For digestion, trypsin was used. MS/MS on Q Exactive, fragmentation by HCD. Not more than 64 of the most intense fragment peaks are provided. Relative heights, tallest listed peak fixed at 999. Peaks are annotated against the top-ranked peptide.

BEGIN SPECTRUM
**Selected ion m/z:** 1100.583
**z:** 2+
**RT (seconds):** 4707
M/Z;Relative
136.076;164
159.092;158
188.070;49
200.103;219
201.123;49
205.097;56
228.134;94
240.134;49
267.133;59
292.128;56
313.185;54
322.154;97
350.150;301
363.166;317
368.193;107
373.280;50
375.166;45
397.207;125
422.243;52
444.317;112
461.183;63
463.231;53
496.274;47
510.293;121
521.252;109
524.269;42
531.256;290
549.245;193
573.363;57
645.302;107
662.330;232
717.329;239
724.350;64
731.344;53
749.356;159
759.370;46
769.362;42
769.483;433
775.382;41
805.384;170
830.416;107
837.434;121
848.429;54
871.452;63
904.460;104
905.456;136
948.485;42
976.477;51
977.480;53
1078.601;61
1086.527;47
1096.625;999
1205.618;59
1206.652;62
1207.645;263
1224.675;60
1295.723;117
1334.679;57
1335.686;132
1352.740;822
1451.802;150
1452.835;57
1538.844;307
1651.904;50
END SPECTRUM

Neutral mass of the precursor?
Taking the proton mass 1.00728 off the m/z and then multiplying by 2 gives 2199.151 Da.

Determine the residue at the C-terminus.
K, lysine.

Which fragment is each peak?
1096.625 y10, 1352.740 y13, 769.483 y7, 363.166 b3, 1538.844 y15, 350.150 int. YW, 1207.645 y11-NH3, 662.330 b5, 200.103 b2, 549.245 b4, 136.076 Imm-Y, 749.356 b6, 159.092 Imm-W, 1451.802 y14, 905.456 b8, 397.207 int. PVEA, 510.293 int. PVEAL, 1295.723 y12, 444.317 y4, 521.252 a4, 830.416 b7-H2O, 645.302 b5-NH3, 322.154 int. YW-CO, 228.134 int. VGA, 1078.601 y10-H2O, 1224.675 y11, 573.363 y5, 292.128 int. QY, 848.429 b7, 977.480 b9 iso1, 463.231 int. YWL, 731.344 b6-H2O, 976.477 b9, 1651.904 y16, 373.280 y3, 201.123 int. LS, 1086.527 b10-H2O, 524.269 int. PTEPV

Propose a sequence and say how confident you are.
AQYWLSVGAQPTEPVEALLK
Posterior probability: 0.99

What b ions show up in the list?
b2, b3, b4, b5, b6, b7, b8 and b9.

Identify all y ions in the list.
y3, y4, y5, y7, y10, y11, y12, y13, y14, y15 and y16.

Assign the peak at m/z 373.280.
At m/z 373.280: y3, corresponding to the last 3 residues (LLK), charge 1+.